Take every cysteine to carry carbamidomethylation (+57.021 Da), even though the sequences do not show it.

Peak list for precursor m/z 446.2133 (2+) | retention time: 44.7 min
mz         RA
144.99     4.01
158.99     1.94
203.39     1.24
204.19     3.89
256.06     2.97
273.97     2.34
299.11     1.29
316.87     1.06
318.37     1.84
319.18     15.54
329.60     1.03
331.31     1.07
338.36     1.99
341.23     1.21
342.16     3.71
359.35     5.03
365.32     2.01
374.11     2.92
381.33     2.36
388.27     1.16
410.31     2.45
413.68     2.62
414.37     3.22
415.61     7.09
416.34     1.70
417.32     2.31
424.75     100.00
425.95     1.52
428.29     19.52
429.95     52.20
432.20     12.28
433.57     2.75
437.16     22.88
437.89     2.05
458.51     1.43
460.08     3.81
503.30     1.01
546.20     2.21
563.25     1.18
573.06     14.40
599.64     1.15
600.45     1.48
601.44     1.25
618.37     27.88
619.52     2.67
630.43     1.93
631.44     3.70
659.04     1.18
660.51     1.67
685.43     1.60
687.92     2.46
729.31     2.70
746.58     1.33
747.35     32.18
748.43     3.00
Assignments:
ion	m/z
b1	144.99
y2	204.19
b2-H2O	256.06
b2	273.97
y3	319.18
y6(2+)	374.11
y4 or a3	432.20
prec-H2O(2+)	437.16
b3	460.08
b4	573.06
y5	618.37
y5 isotope	619.52
y6-H2O	729.31
y6	747.35
y6 isotope	748.43
Top candidate: [+43.0058]-TEWLDGK (confidence 90%)
Chemical formula: C39H58N10O14
Calculated monoisotopic mass: 890.4134 Da
Bond coverage: 5 of 6
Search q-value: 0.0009
From protein: Peptidyl-prolyl cis-trans isomerase A (Ppia, P17742)
Neutral mass: 890.412 Da
Residues whose order the peaks leave open: G6-K7

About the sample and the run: Sample from Mus musculus. Sample conditions: run type: fraction series; material: testis; extract: phosphopeptides, SCX-IMAC enrichment; fraction: 3. The digestion used trypsin. The measurements used LTQ Orbitrap as the mass spectrometer and CID for fragmentation. Fragment masses are of low resolution, good to about 0.5 m/z.